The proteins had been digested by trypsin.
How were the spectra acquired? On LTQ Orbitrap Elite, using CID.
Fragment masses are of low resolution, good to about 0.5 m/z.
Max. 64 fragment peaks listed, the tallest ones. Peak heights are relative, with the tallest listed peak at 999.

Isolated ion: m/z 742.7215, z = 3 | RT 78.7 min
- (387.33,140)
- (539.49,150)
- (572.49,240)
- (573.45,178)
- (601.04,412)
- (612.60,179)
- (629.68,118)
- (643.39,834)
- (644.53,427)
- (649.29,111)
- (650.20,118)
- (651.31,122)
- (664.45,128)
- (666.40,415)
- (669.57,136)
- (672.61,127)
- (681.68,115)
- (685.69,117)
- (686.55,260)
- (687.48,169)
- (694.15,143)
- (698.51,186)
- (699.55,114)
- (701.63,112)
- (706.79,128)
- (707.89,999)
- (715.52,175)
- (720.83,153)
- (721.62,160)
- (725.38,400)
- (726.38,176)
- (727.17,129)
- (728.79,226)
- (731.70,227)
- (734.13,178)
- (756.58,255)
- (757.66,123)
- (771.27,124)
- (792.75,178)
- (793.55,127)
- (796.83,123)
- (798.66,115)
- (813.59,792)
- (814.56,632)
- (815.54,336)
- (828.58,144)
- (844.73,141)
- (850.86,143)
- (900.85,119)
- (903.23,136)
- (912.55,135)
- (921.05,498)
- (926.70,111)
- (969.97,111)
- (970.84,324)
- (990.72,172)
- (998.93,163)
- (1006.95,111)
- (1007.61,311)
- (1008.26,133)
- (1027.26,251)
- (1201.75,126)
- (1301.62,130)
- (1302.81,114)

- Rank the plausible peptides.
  {"VNPIDFENAEGNLGLANAVLR": "almost certain"}

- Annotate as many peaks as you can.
  387.33 [y3], 539.49 [b5], 572.49 [y5], 643.39 [y6], 644.53 [y6 M+1], 686.55 [b6], 706.79 [y14^2], 756.58 [y7], 757.66 [y7 M+1], 771.27 [y15^2], 792.75 [b15^2], 813.59 [y8], 844.73 [y16^2], 912.55 [b8-NH3], 926.70 [y9]

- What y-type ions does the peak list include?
  y3, y5, y6, y7, y8, y9, y14, y15 and y16.

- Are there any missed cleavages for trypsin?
  Zero.

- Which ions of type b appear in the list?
  b5, b6 and b15.